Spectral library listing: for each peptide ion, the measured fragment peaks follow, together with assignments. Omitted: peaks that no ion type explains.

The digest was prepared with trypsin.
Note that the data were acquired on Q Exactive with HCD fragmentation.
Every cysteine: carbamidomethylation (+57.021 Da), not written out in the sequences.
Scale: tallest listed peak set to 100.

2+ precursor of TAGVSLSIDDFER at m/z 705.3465
-----
120.081/7 [immonium F]
129.102/23 [GV-28 internal]
145.097/30 [a2]
157.097/6 [GV internal]
173.092/30 [b2]
173.128/7 [SL-28 internal]
175.119/14 [y1]
201.123/7 [SL internal]
226.119/5 [GVS-18 internal]
230.113/66 [b3]
244.129/6 [GVS internal]
249.123/7 [FE-28 internal]
277.118/9 [FE internal]
301.187/36 [a4]
311.172/8 [b4-18]
329.182/25 [b4]
398.202/7 [b5-18]
416.212/4 [b5]
451.230/12 [y3]
511.288/7 [b6-18]
529.298/4 [b6]
566.257/13 [y4]
681.282/18 [y5]
696.349/5 [precursor-18(2+)]
794.365/20 [y6]
881.397/68 [y7]
994.485/27 [y8]
1063.507/5 [y9-18]
1081.515/100 [y9]
1180.587/5 [y10]
1237.606/24 [y11]
-----
ID confidence: 0.99

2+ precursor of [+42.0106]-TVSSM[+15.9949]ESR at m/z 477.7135
-----
72.082/100 [immonium V]
74.061/24 [immonium T]
84.045/18 [immonium E-18]
102.055/11 [immonium E]
104.053/6 [immonium M]
116.071/6 [a1]
158.092/8 [y1-17]
175.119/43 [y1]
225.123/28 [b2-18]
262.151/7 [y2]
538.229/6 [y4]
561.263/9 [y5-64]
625.260/17 [y5]
648.294/21 [y6-64]
712.291/28 [y6]
-----
ID confidence: 0.99

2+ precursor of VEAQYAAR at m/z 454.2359
-----
72.082/100 [immonium V]
84.045/17 [immonium E-18]
101.071/31 [immonium Q]
102.055/18 [immonium E]
115.087/5 [AA-28 internal]
136.075/12 [immonium Y]
143.081/7 [AA internal]
175.119/23 [y1]
200.103/22 [AQ internal]
201.123/66 [a2]
211.107/7 [b2-18]
229.117/46 [b2]
246.155/7 [y2]
300.156/5 [b3]
317.192/12 [y3]
445.722/15 [precursor-17(2+)]
480.255/26 [y4]
591.293/6 [y5-17]
608.313/12 [y5]
679.351/71 [y6]
808.387/11 [y7]
-----
ID confidence: 0.99